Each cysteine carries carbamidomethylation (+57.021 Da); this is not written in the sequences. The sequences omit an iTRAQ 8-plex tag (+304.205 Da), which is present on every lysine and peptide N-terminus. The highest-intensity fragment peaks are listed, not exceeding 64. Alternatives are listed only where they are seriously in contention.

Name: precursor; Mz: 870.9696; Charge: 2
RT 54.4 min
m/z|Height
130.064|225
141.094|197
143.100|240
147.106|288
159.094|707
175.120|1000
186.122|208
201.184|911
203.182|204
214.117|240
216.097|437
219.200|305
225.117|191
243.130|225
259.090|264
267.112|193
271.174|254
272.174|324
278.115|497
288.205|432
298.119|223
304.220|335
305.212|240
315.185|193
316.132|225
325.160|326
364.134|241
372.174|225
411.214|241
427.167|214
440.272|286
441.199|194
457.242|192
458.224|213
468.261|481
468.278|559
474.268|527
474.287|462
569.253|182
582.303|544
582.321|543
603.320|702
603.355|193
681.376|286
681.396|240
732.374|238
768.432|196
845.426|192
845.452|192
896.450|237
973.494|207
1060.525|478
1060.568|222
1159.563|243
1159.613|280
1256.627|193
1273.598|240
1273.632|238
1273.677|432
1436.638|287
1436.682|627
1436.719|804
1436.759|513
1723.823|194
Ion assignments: 175.120 = y1 +R | 288.205 = y2 +L | 474.287 = y3 +W | 603.320 = y4 +E | 732.374 = y5 +E | 845.452 = y6 +L | 973.494 = y7 +Q | 1060.525 = y8 +S | 1159.613 = y9 +V | 1273.632 = y10 +N | 468.278 = b1 +Y | 582.321 = b2 +N | 681.396 = b3 +V | 768.432 = b4 +S | 271.174 = y2-NH3 | 1256.627 = y10-NH3 | 1436.682 = b9-NH3 | 440.272 = a1 | 458.224 = internal-SQLE | 159.094 = immonium W | 305.212 = intact tag
Proposed sequence: YNVSQLEEWLR
Chance of being right: 0.99
Alternatives: -
PTMs: only the fixed ones | Calculated mass: 1739.9149 Da | Explained intensity: 39% | Protein: Unconventional myosin-Va (Myo5a, Q9QYF3) | Organism: Rattus norvegicus | Neutral mass: 1739.925 Da

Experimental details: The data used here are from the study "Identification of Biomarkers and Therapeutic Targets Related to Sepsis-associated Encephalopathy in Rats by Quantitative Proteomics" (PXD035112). Sampled organism(s): Rattus norvegicus. Sample details: strain: Sprague-Dawley; material: whole brain tissue; time: 24 h after surgery; mixed groups: cecal ligation and puncture sepsis and sham surgery. The digest was prepared with trypsin. The data come from TripleTOF 5600.